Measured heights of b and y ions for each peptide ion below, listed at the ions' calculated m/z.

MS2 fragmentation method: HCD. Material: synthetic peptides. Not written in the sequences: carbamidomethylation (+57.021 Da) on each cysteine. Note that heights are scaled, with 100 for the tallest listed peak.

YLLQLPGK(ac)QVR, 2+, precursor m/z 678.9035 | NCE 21
[726.4257]=100 y6, [631.3813]=37 b5, [540.8298]=23 y9^2, [839.5098]=22 y7, [518.2973]=17 b4, [277.1547]=15 b2
[967.5684]=14 y8, [390.2387]=9 b3, [1080.6523]=7 y9, [484.2878]=5 y8^2, [175.1190]=2 y1, [363.7165]=2 y6^2
[402.2459]=2 y3, [597.3719]=2 y10^2, [629.3729]=2 y5, [420.2585]=1 y7^2, [728.4341]=1 b6, [955.5612]=1 b8
[1182.6881]=1 b10

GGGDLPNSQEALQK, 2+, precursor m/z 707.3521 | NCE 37
[287.0986]=100 b4, [1014.5214]=74 y9, [803.4258]=35 y7, [172.0717]=27 b3, [459.2926]=27 y4, [917.4687]=22 y8
[507.7644]=21 y9^2, [115.0502]=19 b2, [147.1128]=16 y1, [400.1827]=16 b5, [388.2554]=15 y3, [588.3351]=15 y5
[275.1714]=13 y2, [716.3937]=7 y6

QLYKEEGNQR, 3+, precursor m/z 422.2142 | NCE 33
[474.2419]=100 y4, [732.3271]=85 y6, [603.2845]=64 y5, [430.7147]=33 y7^2, [303.1775]=30 y2, [417.2205]=25 y3
[175.1190]=21 y1, [860.4221]=13 y7, [512.2463]=12 y8^2

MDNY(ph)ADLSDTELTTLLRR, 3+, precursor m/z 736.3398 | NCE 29
[802.4361]=100 y14^2, [766.9175]=63 y13^2, [709.4041]=55 y12^2, [923.9509]=48 y15^2, [1038.4858]=41 y17^2, [652.8621]=39 y11^2
[980.9724]=32 y16^2, [247.0747]=23 b2, [551.8326]=20 y9^2, [361.1176]=16 b3, [604.1473]=15 b4, [175.1190]=14 y1
[609.3461]=12 y10^2, [436.7874]=5 y7^2

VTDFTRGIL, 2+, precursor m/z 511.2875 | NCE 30
[922.4993]=100 y8, [821.4516]=64 y7, [201.1234]=23 b2, [706.4246]=22 y6, [559.3562]=16 y5, [132.1019]=5 y1
[777.3890]=5 b7, [316.1503]=4 b3, [890.4730]=4 b8, [458.3085]=2 y4, [720.3675]=2 b6, [389.1981]=1 b7^2
[461.7533]=1 y8^2

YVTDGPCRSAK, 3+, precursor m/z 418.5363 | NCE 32
[388.1976]=100 y7^2, [496.2349]=41 y9^2, [775.3879]=32 y7, [445.7111]=17 y8^2, [359.6869]=15 y6^2, [147.1128]=12 y1
[545.7691]=11 y10^2, [718.3665]=11 y6, [890.4149]=10 y8, [263.1390]=8 b2, [621.3137]=8 y5, [461.2831]=4 y4
[218.1499]=3 y2, [305.1819]=3 y3, [991.4626]=3 y9, [479.2137]=1 b4

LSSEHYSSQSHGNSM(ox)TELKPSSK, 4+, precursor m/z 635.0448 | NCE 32
[418.2296]=100 y4, [619.3083]=66 y11^2, [659.4086]=32 y6, [707.6604]=32 y19^3, [808.6959]=27 y22^3, [546.3246]=24 y5
[647.8190]=23 y12^2, [751.3187]=23 b14^2, [779.6852]=21 y21^3, [201.1234]=20 b2, [661.9741]=17 y18^3, [147.1128]=14 y1
[554.2569]=14 b5, [717.3203]=13 b6, [939.8816]=13 b17^2, [330.2080]=12 y6^2, [716.3484]=12 y13^2, [234.1448]=11 y2
[477.9014]=10 y13^3, [824.8364]=10 b15^2, [889.4989]=10 y8, [707.8027]=9 b13^2, [788.4512]=9 y7, [804.3522]=9 b7
[875.3603]=9 b16^2, [607.6196]=8 y17^3, [622.2706]=8 b11^2, [759.8645]=8 y14^2, [910.9258]=8 y17^2, [445.2531]=7 y8^2
[992.4575]=7 y18^2, [321.1768]=6 y3, [996.4236]=6 b18^2, [506.9121]=5 y14^3, [1019.4429]=5 b9, [1106.4749]=5 b10
[501.2149]=4 b14^3, [578.6089]=4 y16^3, [797.6888]=4 b22^3, [273.6659]=3 y5^2, [562.2868]=3 y10^2, [650.7812]=3 b12^2
[750.6746]=3 y20^3, [394.7292]=2 y7^2, [417.1980]=2 b4, [446.1958]=2 b8^2, [518.7708]=2 y9^2, [768.6781]=2 b21^3
[891.3843]=2 b8, [1060.4711]=2 b19^2, [1294.6307]=2 y12, [288.1554]=1 b3, [510.2251]=1 b9^2, [549.5983]=1 y15^3
[583.9093]=1 b16^3, [1060.9869]=1 y19^2

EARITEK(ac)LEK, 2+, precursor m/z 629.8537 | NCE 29
[1112.5946]=100 b9, [565.3324]=78 y9^2, [147.1128]=73 y1, [983.5520]=73 b8, [870.4680]=71 b7, [276.1554]=43 y2
[435.7376]=40 b7^2, [700.3624]=29 b6, [559.3450]=19 y4, [389.2395]=17 y3, [902.5193]=17 y7, [357.1881]=7 b3
[789.4352]=7 y6, [470.2722]=6 b4, [529.8138]=4 y8^2, [556.8010]=4 b9^2, [571.3198]=4 b5

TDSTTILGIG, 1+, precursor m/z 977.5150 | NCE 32
[506.2093]=100 b5, [619.2933]=85 b6, [304.1139]=59 b3, [217.0819]=47 b2, [789.3989]=44 b8, [405.1616]=38 b4
[732.3774]=24 b7, [359.2289]=18 y4, [189.1234]=15 y2, [246.1448]=12 y3, [472.3130]=6 y5, [902.4829]=6 b9

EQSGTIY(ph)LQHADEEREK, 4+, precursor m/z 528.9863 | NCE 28
[749.3221]=100 y11^2, [613.2632]=65 b15^3, [537.5786]=62 y12^3, [805.8641]=45 y12^2, [499.8839]=38 y11^3, [571.2653]=36 y9^2
[627.8073]=22 y10^2, [507.2360]=17 y8^2, [876.4058]=11 y7, [258.1085]=10 b2, [805.3687]=10 y6, [856.3880]=10 y13^2
[438.7065]=8 y7^2, [147.1128]=6 y1, [281.1532]=6 y4^2, [590.2682]=6 y14^3, [619.2789]=6 y15^3, [690.3417]=6 y5
[1013.4647]=5 y8, [345.6745]=4 y5^2, [418.8740]=3 y10^3, [884.8987]=3 y14^2, [503.2096]=2 b5, [561.2991]=2 y4

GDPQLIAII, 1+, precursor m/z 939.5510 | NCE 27
[695.3723]=100 b7, [511.2511]=71 b5, [624.3351]=70 b6, [808.4564]=49 b8, [398.1670]=10 b4, [767.5026]=5 y7
[245.1860]=1 y2

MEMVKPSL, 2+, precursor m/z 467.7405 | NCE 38
[316.1867]=100 y3, [261.0904]=79 b2, [444.2816]=42 y4, [219.1339]=17 y2, [132.1019]=8 y1, [392.1308]=6 b3
[543.3501]=6 y5, [674.3906]=6 y6, [803.4332]=4 y7